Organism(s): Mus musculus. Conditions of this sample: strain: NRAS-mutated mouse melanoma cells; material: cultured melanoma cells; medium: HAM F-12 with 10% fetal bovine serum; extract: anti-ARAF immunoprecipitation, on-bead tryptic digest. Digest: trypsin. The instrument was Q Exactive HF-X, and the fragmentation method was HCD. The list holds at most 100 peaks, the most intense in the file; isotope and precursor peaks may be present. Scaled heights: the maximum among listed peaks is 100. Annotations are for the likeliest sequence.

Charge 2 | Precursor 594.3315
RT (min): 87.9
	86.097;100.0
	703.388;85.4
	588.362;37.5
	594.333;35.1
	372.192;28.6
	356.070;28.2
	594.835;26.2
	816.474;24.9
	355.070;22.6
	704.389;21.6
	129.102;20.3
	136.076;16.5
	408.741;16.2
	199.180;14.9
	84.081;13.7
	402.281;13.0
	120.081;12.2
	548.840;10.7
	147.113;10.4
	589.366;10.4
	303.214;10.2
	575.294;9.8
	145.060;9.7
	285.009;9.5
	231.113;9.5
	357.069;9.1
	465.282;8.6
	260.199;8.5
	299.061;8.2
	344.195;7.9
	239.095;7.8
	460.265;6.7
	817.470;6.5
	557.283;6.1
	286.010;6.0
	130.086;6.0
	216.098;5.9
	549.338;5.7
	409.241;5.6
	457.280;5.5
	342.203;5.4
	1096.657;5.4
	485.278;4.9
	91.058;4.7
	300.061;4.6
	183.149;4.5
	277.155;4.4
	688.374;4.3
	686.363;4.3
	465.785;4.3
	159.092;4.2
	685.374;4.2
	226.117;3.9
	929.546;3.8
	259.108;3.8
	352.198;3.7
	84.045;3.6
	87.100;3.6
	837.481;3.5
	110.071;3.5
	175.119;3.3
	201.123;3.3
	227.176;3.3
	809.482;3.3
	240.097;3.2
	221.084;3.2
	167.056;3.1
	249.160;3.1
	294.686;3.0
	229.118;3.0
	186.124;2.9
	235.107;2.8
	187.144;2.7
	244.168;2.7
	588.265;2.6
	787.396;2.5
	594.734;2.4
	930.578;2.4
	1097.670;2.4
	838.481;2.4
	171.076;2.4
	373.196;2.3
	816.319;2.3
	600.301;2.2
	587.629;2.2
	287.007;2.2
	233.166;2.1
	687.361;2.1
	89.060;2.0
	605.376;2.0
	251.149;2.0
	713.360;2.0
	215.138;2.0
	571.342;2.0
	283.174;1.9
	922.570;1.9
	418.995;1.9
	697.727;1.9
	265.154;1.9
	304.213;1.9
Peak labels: 147.113 y1 +K | 303.214 y2 +R | 402.281 y3 +V | 588.362 y4 +W | 294.686 y4^2 | 703.388 y5 +D | 352.198 y5^2 | 816.474 y6 +I | 408.741 y6^2 | 465.282 y7^2 +L | 259.108 b2 +[Gln->pyro-Glu]-QF | 372.192 b3 +L | 485.278 b4 +I | 600.301 b5 +D | 129.102 y1-18 | 130.086 y1-17 | 685.374 y5-18 | 686.363 y5-17 | 84.045 a1 | 231.113 a2 | 344.195 a3 | 457.280 a4 | 594.333 precursor^2 | 199.180 int(LI-28) | 201.123 int(ID-28) | 227.176 int(LI) | 229.118 int(ID) | 342.203 int(LID) | 557.283 int(DWVR) | 84.081 Imm-K-17 | 86.097 Imm-L/I | 120.081 Imm-F | 159.092 Imm-W | 87.100 Imm-L/I 13C | 373.196 b3 13C | 409.241 y6^2 13C | 465.785 y7^2 13C | 589.366 y4 13C | 594.835 precursor^2 13C | 687.361 y5-17 13C | 704.389 y5 13C
Best hit: [Gln->pyro-Glu]-QFLIDWVRK 99%
Formula: C58H86N14O13
Precursor error: -1.2 ppm
Intensity explained: 67%
Backbone bonds with an ion: 7 of 8
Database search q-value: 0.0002
Observed mass: 1186.648 Da
Order not fixed by the main ion series: Q1-F2